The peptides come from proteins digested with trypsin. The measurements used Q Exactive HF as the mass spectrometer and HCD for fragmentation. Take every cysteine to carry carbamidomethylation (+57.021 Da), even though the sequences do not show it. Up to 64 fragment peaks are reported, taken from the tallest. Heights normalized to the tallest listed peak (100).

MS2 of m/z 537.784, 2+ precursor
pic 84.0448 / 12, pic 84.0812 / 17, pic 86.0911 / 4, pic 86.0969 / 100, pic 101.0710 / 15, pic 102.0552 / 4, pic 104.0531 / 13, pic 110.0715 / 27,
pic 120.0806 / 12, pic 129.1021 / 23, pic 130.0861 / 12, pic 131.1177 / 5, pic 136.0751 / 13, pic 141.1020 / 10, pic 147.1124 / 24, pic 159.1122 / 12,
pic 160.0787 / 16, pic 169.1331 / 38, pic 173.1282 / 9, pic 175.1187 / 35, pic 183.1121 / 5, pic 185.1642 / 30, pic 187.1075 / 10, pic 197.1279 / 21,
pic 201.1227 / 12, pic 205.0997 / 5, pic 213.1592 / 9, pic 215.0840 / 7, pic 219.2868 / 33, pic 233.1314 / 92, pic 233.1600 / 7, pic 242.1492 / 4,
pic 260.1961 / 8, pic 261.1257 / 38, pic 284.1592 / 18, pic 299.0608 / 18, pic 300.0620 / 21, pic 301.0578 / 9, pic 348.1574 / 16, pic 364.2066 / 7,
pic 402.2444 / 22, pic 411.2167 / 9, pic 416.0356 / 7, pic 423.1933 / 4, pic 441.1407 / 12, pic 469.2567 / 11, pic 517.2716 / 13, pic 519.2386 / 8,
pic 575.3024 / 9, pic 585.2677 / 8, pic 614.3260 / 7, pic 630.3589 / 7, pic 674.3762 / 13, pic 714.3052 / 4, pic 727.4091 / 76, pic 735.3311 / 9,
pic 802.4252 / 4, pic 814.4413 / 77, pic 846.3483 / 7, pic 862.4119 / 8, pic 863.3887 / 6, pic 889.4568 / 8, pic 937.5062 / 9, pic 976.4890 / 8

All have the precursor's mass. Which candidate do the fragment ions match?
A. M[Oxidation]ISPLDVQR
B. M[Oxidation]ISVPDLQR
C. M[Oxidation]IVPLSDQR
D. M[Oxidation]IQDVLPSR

A. b and y ions matched in the spectrum: 9 for A, 6 for B, 3 for C and 3 for D.

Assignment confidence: secure
Fragment annotation:
84.0448  imm. Q-NH3
86.0969  imm. L/I
101.0710  imm. Q
104.0531  imm. M
173.1282  IS-CO internal
175.1187  y1
183.1121  IS-H2O internal
197.1279  b2-CH4SO
201.1227  IS internal
233.1314  a2
261.1257  b2
284.1592  b3-CH4SO
348.1574  b3
364.2066  y6^2
402.2444  y3
517.2716  y4
630.3589  y5
727.4091  y6
814.4413  y7
Another precursor seems to contribute: VSSQVDAEIK (2+, m/z 538.29): y1 147.1124, b2 187.1075, y2 260.1961, y5 575.3024, y7 802.4252, y8 889.4568, y9 976.4890